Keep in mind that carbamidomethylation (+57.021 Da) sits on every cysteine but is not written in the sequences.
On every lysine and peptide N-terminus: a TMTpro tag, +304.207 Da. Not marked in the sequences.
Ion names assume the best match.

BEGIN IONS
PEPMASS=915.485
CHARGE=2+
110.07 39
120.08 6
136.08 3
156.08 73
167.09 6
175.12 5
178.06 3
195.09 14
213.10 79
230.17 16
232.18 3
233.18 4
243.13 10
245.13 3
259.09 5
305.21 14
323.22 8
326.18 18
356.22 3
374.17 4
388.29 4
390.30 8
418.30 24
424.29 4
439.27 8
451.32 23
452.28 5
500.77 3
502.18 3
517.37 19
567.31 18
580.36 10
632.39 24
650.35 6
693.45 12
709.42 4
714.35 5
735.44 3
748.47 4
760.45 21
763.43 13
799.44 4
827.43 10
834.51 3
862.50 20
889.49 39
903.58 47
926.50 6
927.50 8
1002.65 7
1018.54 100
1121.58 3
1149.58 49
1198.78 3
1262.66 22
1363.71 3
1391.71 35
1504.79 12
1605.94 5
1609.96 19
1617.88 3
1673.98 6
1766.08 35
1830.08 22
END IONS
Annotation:
y1 +H: 156.08
y2 +G: 213.10
y3 +I: 326.18
y4 +L: 439.27
b1 +I: 418.30
b2 +V: 517.37
b3 +D: 632.39
b4 +Q: 760.45
b5 +E: 889.49
b6 +E: 1018.54
b7 +M: 1149.58
b8 +L: 1262.66
b9 +E: 1391.71
b10 +L: 1504.79
b11 +I: 1617.88
y2-H2O: 195.09
a1: 390.30
a7: 1121.58
a9: 1363.71
internal-LE: 243.13
internal-ML: 245.13
internal-EE: 259.09
internal-LEL: 356.22
internal-EML: 374.17
internal-DQEE: 502.18
immonium H: 110.07
cleaved tag: 305.21
Candidates: {"IVDQEEMLELIGH": 0.99}
Chemical formula: C74[13C]7H133N17[15N]2O26S
Intensity explained: 64%
Residues the ladder does not order: none

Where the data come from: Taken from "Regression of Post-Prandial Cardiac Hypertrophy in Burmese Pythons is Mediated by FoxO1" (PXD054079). Sample origin: Python bivittatus. Recorded for this sample: material: heart ventricle tissue; mixed: pooled feeding timepoints (TMT multiplex). Protein digestion was performed with trypsin. The instrument used was Q Exactive HF-X. Fragment peaks have been charge-reduced to 1+ wherever their charge could be determined.